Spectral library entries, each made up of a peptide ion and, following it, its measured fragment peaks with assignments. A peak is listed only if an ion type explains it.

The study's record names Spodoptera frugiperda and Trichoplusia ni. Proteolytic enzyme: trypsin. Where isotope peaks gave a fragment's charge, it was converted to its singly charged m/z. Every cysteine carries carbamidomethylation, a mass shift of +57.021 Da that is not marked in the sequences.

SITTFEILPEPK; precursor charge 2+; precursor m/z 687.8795
add_peak(120.081, 0.07) "immonium F"; add_peak(129.102, 0.03) "y(1)-H2O"; add_peak(130.086, 0.04) "y(1)-NH3"; add_peak(147.113, 0.03) "y(1)"; add_peak(173.129, 1.00) "a(2)"
add_peak(175.108, 0.07) "int TT-CO"; add_peak(185.092, 0.12) "int TT-H2O"; add_peak(201.124, 0.40) "b(2)"; add_peak(203.102, 0.09) "int TT"; add_peak(215.139, 0.02) "int IT"
add_peak(221.129, 0.06) "int TF-CO"; add_peak(226.154, 0.07) "y(2)-H2O"; add_peak(227.103, 0.06) "int PE"; add_peak(243.134, 0.03) "int EI"; add_peak(244.166, 0.68) "y(2)"
add_peak(249.124, 0.05) "int TF"; add_peak(277.119, 0.11) "int FE"; add_peak(284.161, 0.09) "b(3)-H2O"; add_peak(302.171, 0.12) "b(3)"; add_peak(340.186, 0.05) "int LPE"
add_peak(355.196, 0.05) "y(3)-H2O"; add_peak(373.210, 0.03) "y(3)"; add_peak(378.166, 0.08) "int TFE"; add_peak(385.208, 0.18) "b(4)-H2O"; add_peak(390.204, 0.08) "int FEI"
add_peak(403.222, 0.02) "b(4)"; add_peak(452.253, 0.01) "y(4)-H2O"; add_peak(470.261, 1.00) "y(4)"; add_peak(479.213, 0.09) "int TTFE"; add_peak(491.252, 0.06) "int TFEI"
add_peak(503.290, 0.03) "int FEIL"; add_peak(532.277, 0.04) "b(5)-H2O"; add_peak(583.346, 0.38) "y(5)"; add_peak(661.321, 0.06) "b(6)-H2O"; add_peak(696.430, 0.34) "y(6)"
add_peak(774.403, 0.05) "b(7)-H2O"; add_peak(807.469, 0.07) "y(7)-H2O"; add_peak(825.473, 0.51) "y(7)"; add_peak(972.542, 0.70) "y(8)"; add_peak(1073.589, 0.42) "y(9)"
add_peak(1156.624, 0.02) "y(10)-H2O"; add_peak(1174.637, 0.77) "y(10)"
Reliability: 0.99